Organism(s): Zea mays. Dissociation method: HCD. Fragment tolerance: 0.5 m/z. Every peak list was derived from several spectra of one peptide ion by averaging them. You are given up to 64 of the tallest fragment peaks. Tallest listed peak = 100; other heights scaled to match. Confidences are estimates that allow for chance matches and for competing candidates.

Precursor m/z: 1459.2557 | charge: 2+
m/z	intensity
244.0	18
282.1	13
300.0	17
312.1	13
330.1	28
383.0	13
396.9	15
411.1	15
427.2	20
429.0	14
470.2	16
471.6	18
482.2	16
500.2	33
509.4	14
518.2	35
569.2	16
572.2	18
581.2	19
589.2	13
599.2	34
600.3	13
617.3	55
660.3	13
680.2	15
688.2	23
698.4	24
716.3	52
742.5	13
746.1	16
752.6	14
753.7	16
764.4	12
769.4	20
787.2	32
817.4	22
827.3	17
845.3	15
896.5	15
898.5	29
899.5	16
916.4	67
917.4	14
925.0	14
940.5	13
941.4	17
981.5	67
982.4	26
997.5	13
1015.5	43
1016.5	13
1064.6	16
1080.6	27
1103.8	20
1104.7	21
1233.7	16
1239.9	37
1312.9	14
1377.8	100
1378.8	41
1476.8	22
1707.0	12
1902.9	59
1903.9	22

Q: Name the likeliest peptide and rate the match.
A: STEEAVVAEVPVTEVPAEVPAAQVAEAPK
Conf.: 99%

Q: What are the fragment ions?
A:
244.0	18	y2
282.1	13	none
300.0	17	b3-18
312.1	13	none
330.1	28	none
383.0	13	none
396.9	15	none
411.1	15	none
427.2	20	y4-17
429.0	14	b4-18
470.2	16	none
471.6	18	none
482.2	16	none
500.2	33	b5-18
509.4	14	none
518.2	35	b5
569.2	16	none
572.2	18	none
581.2	19	none
589.2	13	a6
599.2	34	b6-18
600.3	13	b6-18 iso1
617.3	55	b6
660.3	13	none
680.2	15	none
688.2	23	none
698.4	24	b7-18
716.3	52	b7
742.5	13	y7
746.1	16	none
752.6	14	none
753.7	16	none
764.4	12	none
769.4	20	b8-18
787.2	32	b8
817.4	22	none
827.3	17	none
845.3	15	none
896.5	15	none
898.5	29	b9-18
899.5	16	b9-18 iso1
916.4	67	b9
917.4	14	b9 iso1
925.0	14	none
940.5	13	none
941.4	17	none
981.5	67	y10
982.4	26	y10 iso1
997.5	13	b10-18
1015.5	43	b10
1016.5	13	b10 iso1
1064.6	16	none
1080.6	27	y11
1103.8	20	none
1104.7	21	none
1233.7	16	none
1239.9	37	none
1312.9	14	none
1377.8	100	y14
1378.8	41	y14 iso1
1476.8	22	y15
1707.0	12	y17
1902.9	59	y19
1903.9	22	y19 iso1

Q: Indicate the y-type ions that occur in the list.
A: y2, y7, y10, y11, y14, y15, y17 and y19.